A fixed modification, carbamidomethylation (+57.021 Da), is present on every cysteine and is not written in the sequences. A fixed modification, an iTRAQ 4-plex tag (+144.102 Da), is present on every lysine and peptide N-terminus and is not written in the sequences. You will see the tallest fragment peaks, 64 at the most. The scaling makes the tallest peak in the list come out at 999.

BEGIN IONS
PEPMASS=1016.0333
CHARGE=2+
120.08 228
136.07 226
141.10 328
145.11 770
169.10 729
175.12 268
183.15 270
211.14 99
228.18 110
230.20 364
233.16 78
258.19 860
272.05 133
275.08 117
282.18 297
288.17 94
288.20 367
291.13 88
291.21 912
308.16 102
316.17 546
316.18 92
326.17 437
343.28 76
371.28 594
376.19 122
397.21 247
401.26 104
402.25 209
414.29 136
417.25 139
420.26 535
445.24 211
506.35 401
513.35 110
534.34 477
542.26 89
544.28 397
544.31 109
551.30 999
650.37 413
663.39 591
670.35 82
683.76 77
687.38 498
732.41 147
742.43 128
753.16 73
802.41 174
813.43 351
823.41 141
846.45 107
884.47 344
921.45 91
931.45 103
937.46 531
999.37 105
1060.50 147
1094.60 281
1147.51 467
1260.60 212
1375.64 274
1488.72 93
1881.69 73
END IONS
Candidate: LLYECNPIAYVMEK
Assignment confidence: 0.99
Monoisotopic mass: 2030.0460 Da
Precursor error: +3.0 ppm
Explained intensity: 57%
Peak identities: 136.07 imm. Y, 145.11 whole tag, 183.15 internal-PI-CO, 211.14 internal-PI, 230.20 a1+, 258.19 b1+, 275.08 internal-CN, 282.18 internal-PIA, 291.21 y1+, 343.28 a2+, 371.28 b2+, 402.25 y2-H2O+, 420.26 y2+, 445.24 internal-PIAY, 506.35 a3+, 534.34 b3+, 544.31 internal-PIAYV, 551.30 y3+, 650.37 y4+, 663.39 b4+, 813.43 y5+, 823.41 b5+, 884.47 y6+, 937.46 b6+, 1094.60 y8+

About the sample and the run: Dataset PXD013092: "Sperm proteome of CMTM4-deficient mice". Species: Mus musculus. Proteins were digested with trypsin. Instrument for these spectra: Q Exactive.